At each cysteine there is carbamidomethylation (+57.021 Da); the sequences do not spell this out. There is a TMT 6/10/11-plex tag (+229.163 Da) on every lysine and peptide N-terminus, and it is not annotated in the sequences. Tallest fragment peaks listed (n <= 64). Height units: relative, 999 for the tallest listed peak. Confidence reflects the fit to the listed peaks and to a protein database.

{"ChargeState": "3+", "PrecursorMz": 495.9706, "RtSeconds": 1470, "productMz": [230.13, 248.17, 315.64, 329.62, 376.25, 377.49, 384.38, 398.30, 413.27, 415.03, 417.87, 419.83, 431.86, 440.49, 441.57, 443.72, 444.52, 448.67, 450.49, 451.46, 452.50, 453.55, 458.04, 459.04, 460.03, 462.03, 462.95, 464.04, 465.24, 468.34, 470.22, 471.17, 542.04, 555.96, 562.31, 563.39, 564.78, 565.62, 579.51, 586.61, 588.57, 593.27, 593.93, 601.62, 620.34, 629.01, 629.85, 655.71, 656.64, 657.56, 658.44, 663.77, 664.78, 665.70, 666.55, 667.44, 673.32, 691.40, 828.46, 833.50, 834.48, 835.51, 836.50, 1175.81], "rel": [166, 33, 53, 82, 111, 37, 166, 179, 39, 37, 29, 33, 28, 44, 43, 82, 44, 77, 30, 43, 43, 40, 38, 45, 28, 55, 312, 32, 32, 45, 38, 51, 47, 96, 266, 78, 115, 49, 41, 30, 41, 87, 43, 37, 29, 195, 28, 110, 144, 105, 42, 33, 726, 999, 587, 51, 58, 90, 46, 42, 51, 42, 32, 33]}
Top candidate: AKHEGEK, probability 98%
Monoisotopic mass: 1484.8920 Da | Mass error: -1.3 ppm | Intensity explained: 21% | Backbone bonds with an ion: 5 of 6 | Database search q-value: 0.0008 | Residues the ladder does not order: G5-E6
What each peak is: 462.95 is b4²⁺, 562.31 is y3, 398.30 is b3²⁺, 376.25 is y1, 555.96 is b6²⁺, 691.40 is y4, 593.27 is y6²⁺, 329.62 is b2²⁺, 563.39 is y3 iso1, 828.46 is y5

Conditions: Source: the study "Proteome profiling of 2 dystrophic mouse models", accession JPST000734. Sample origin: Mus musculus. The digest was prepared with trypsin. Setup: Q Exactive, CID. Fragment tolerance: 0.5 m/z.